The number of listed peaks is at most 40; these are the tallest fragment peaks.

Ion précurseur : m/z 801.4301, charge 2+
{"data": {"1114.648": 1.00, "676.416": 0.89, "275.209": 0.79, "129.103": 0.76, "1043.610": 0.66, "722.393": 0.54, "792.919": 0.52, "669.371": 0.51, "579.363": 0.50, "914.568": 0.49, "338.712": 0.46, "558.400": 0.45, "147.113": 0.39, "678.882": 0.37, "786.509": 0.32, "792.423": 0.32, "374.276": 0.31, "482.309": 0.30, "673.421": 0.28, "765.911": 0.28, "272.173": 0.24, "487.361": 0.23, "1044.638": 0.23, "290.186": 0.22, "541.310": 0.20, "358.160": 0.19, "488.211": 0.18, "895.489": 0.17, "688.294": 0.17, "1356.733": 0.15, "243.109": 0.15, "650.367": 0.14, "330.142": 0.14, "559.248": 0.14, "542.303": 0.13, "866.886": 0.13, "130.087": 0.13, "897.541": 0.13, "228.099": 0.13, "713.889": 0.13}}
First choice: ASSGGQAEQLDALVKK
Match confidence: 0.99
Runners-up: none in contention
Chemical formula: C67H116N20O25 | Precursor mass error: +2.2 ppm | Share of listed intensity explained: 68% | Backbone bonds with an ion: 14 of 15 | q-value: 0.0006 | Specificity: one end was not made by the enzyme | Order not fixed by the main ion series: G5-Q6
Peak annotations: 129.103 is y1-H2O, 130.087 is y1-NH3, 147.113 is y1, 228.099 is b3-H2O, 243.109 is internal GGQ, 275.209 is y2, 330.142 is internal SGGQ, 374.276 is y3, 487.361 is y4, 488.211 is b6, 558.400 is y5, 559.248 is b7, 650.367 is y12^2, 673.421 is y6, 678.882 is y13^2, 688.294 is b8, 713.889 is y14-NH3^2, 722.393 is y14^2, 765.911 is y15^2, 786.509 is y7, 792.423 is precursor-H2O^2, 792.919 is precursor-NH3^2, 897.541 is y8-NH3, 914.568 is y8, 1043.610 is y9, 1114.648 is y10

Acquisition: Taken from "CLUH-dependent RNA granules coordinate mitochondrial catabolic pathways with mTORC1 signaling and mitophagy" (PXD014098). Material from Mus musculus was analysed. Conditions of this sample: material: primary hepatocytes; genotype: liver-specific Cluh knockout. Proteins were proteolysed with trypsin. Which instrument and fragmentation? Q Exactive and HCD.